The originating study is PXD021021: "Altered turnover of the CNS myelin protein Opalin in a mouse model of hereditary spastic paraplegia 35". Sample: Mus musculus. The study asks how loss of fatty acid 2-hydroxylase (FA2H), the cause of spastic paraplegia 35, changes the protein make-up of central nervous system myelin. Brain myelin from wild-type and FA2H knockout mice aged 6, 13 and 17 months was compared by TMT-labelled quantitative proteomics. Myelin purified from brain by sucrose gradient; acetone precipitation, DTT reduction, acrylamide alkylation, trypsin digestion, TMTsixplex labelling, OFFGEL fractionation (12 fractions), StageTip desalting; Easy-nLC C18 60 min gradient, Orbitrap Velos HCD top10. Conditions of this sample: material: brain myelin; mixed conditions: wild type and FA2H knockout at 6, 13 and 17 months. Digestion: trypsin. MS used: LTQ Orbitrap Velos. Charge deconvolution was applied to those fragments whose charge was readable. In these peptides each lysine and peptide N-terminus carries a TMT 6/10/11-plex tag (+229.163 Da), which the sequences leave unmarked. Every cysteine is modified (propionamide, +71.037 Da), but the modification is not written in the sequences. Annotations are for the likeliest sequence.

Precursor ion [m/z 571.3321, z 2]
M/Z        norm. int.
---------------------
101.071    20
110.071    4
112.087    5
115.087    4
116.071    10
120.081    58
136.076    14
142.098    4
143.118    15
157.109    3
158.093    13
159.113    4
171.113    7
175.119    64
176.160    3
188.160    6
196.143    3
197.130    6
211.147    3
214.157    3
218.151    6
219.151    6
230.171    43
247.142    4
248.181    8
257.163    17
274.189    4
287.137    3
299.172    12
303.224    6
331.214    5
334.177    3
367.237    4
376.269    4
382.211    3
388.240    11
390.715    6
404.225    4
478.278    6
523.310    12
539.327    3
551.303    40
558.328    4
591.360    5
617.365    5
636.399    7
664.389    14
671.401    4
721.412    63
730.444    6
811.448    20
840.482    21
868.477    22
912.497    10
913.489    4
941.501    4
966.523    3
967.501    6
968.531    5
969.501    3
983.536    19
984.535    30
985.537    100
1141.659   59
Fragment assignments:
- 175.119: y1 +R
- 274.189: y2 +V
- 478.278: y4 +GF
- 591.360: y5 +L
- 811.448: y7 +GY
- 388.240: b2 +TG
- 551.303: b3 +Y
- 664.389: b4 +L
- 721.412: b5 +G
- 868.477: b6 +F
- 157.109: y1-H2O
- 158.093: y1-NH3
- 257.163: y2-NH3
- 404.225: y3-NH3
- 303.224: a1
- 523.310: a3
- 840.482: a6
- 1141.659: parent
- 143.118: LG-CO internal
- 171.113: LG internal
- 334.177: GYL internal
- 112.087: R-NH3 immonium
- 120.081: F immonium
- 136.076: Y immonium
- 230.171: cleaved tag
Call: TGYLGFVR
Posterior probability: 0.99
Modified residues: only the fixed ones; Elemental formula: C51[13C]4H85N12[15N]O13; Mass error: +0.2 ppm; Explained intensity: 61%; Cleavages seen: 7 of 7; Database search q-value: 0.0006; From protein: Disco-interacting protein 2 homolog B (Dip2b, Q3UH60)